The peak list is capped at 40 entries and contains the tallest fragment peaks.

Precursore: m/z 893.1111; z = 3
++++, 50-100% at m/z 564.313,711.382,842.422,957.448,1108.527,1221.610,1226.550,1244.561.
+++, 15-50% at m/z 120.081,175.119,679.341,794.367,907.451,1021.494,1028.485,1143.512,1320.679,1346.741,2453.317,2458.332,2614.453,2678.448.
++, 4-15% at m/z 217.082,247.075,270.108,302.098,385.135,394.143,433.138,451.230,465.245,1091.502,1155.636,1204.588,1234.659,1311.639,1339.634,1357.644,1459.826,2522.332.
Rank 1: [TMTpro]-C[Carbamidomethyl]VFMDADTLVLSNIDDLFER [confident]
Calculated monoisotopic mass: 2676.3100 Da
Precursor mass error: +0.6 ppm
Explained intensity: 80%
Bond coverage: 17 of 19
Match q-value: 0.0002
Source protein: Glycogenin-1 (Gyg1, O08730)
Observed mass: 2676.311 Da
Stretches of unproven order: D16-L17, F18-E19
Assigned peaks:
120.08: Imm-F
175.12: y1
217.08: int. DT
247.08: int. MD
302.10: int. DAD
394.14: int. FMD
433.14: int. MDAD
451.23: y3
465.25: b1
564.31: b2
679.34: y5
711.38: b3
794.37: y6
842.42: b4
907.45: y7
957.45: b5
1021.49: y8
1028.49: b6
1091.50: y9-NH3
1108.53: y9
1143.51: b7
1204.59: y10-NH3
1221.61: y10
1226.55: b8-H2O
1244.56: b8
1320.68: y11
1339.63: b9-H2O
1357.64: b9

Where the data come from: The sample derives from Rattus norvegicus. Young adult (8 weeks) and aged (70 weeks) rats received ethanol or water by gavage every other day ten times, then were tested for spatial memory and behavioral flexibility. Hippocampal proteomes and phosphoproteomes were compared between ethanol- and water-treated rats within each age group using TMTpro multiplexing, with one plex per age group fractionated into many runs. Sample conditions: material: hippocampus; time: young adult (8 weeks old at start); tmt mix: ethanol gavage and water gavage rats; fraction: 24. Cleaved with trypsin. Instrument: Q Exactive HF.